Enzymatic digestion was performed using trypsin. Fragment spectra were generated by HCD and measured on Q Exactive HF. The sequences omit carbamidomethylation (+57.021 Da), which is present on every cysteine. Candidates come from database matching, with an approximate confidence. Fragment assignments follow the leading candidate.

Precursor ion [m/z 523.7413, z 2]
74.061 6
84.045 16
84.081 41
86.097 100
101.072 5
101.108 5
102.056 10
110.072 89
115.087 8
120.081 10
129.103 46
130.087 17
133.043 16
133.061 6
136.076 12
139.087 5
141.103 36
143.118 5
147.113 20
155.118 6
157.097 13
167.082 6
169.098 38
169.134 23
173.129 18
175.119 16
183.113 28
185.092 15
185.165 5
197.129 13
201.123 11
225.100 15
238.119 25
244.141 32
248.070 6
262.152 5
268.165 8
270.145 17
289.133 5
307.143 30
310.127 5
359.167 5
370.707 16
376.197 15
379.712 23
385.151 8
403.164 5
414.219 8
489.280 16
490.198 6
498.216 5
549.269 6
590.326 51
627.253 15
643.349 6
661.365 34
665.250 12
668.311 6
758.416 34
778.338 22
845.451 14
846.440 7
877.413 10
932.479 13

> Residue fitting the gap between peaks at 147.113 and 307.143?
Subtraction gives 160.030, which matches the residue mass of cysteine (C) with carbamidomethylation (160.031).

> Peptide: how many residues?
Its length is 8 residues.

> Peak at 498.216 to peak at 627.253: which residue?
Taking the difference yields 129.037, in agreement with glutamate (E), residue mass 129.043.

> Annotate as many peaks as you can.
  147.11 y1 +K
  307.14 y2 +C
  549.27 y4 +EI
  225.10 b2 +HS
  498.22 b4 +CI
  627.25 b5 +E
  129.10 y1-H2O
  130.09 y1-NH3
  289.13 y2-H2O
  403.16 internal-CIE
  490.20 internal-SCIE
  84.05 imm. E-H2O
  84.08 imm. K-NH3
  86.10 imm. L/I
  101.11 imm. K
  102.06 imm. E
  110.07 imm. H
  133.04 imm. C(cam)

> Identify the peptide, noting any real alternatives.
HSCIEICK
Match probability: 0.98